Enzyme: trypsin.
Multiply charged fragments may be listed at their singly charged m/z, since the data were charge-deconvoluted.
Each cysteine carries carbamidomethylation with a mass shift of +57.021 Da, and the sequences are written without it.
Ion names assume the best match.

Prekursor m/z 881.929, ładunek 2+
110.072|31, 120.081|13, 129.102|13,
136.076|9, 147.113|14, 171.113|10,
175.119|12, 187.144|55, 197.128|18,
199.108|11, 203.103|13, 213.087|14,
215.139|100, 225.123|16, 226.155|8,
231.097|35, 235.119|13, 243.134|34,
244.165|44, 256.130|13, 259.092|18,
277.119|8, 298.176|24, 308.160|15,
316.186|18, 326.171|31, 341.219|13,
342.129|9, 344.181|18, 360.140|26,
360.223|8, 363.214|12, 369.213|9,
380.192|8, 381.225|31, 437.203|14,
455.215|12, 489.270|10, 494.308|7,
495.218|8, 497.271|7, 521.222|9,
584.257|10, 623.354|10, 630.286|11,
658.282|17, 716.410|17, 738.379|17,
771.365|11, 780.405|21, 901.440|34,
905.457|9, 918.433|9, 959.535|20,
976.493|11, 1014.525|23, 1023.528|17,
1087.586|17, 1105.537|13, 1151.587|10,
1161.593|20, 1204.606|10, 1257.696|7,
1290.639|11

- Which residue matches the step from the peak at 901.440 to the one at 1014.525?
  Between the peaks lies a gap of 113.085, matching leucine or isoleucine (L/I), for which the residue mass is 113.084.

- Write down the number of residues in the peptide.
  Length: 14 residues.

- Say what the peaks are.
  y1+ +K 147.113; y2+ +P 244.165; y3+ +H 381.225; y4+ +I 494.308; y5+ +E 623.354; y6+ +D 738.379; y7+ +Y 901.440; y8+ +L 1014.525; y9+ +F 1161.593; y10+ +E 1290.639; b2+ +EL 243.134; b3+ +T 344.181; y1-H2O+ 129.102; y2-H2O+ 226.155; y3-H2O+ 363.214; b2-H2O+ 225.123; b3-H2O+ 326.171; b4-H2O+ 455.215; b5-H2O+ 584.257; a2+ 215.139; a3+ 316.186; int(TE-CO) 203.103; int(TE-H2O) 213.087; int(TE) 231.097; int(HP) 235.119; int(EE) 259.092; int(EF) 277.119; int(TEE-H2O) 342.129; int(TEE) 360.140; int(EIH) 380.192; int(DEIH) 495.218; int(LYDE) 521.222; imm. H 110.072; imm. F 120.081; imm. Y 136.076

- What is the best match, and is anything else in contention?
  ELTEEFLYDEIHPK (confidence 0.99)

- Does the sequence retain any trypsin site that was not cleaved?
  No missed sites.

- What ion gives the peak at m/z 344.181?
  The signal at m/z 344.181 corresponds to b3+, namely the first 3 residues (ELT), charge 1+.